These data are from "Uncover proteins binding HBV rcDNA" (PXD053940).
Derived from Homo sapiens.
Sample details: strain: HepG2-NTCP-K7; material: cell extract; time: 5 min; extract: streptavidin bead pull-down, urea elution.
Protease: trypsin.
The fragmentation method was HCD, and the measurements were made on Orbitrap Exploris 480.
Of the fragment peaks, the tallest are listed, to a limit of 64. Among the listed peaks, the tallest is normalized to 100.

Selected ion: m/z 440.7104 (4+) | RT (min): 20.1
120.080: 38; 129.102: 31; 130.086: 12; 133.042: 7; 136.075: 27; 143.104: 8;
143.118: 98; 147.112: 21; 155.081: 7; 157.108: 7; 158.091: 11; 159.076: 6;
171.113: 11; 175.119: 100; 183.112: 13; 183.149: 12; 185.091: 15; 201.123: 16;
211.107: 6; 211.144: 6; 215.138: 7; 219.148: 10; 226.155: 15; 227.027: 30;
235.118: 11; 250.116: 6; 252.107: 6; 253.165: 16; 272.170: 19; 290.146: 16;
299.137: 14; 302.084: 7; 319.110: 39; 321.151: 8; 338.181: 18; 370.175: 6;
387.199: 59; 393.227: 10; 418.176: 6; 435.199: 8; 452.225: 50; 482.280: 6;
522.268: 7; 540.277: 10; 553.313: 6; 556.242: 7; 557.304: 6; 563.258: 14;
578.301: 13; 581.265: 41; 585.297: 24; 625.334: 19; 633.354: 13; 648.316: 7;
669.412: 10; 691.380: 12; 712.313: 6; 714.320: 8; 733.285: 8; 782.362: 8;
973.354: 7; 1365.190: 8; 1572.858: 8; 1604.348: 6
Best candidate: KPHNTIQDNMENYR (0.99)
Monoisotopic mass: 1758.8108 Da
Error: +1.0 ppm
Backbone bonds with an ion: 8 of 13
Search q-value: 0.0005
Assigned peaks: {"y_1": 175.12, "y_3": 452.23, "y_4": 581.27, "immonium Y": 136.08, "y_2": 338.18, "b_2": 226.16, "y_4-H2O": 563.26, "b_5": 578.30, "b_6": 691.38, "y_1-NH3": 158.09, "y_2-NH3": 321.15, "y_3-NH3": 435.20, "y_1-H2O": 157.11, "y_5": 712.31}